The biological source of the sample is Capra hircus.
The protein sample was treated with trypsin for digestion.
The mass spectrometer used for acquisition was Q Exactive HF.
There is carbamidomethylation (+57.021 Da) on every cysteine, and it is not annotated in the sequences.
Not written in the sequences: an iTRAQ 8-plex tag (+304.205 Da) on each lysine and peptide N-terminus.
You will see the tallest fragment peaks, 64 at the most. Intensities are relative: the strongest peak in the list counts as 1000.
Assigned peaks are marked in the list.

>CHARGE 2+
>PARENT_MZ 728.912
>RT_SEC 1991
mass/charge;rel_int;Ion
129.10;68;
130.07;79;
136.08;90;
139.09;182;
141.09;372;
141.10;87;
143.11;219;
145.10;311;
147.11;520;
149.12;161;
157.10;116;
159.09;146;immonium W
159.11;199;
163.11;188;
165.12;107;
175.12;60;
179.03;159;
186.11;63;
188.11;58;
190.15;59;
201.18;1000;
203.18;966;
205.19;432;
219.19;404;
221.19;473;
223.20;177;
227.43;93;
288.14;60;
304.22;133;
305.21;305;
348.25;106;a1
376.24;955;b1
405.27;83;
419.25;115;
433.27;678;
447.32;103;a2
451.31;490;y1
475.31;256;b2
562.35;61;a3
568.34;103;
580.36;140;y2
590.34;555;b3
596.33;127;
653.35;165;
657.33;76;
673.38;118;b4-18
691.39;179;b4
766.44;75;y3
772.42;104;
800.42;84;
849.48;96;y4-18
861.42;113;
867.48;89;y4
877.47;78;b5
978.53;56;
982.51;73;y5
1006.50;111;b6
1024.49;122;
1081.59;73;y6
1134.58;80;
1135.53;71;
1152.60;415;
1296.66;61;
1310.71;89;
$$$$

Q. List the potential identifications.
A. AVDTWEK - firm, 99%

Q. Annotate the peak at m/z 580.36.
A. That's y2 at m/z 580.36, in other words the last 2 residues (EK), charge 1+.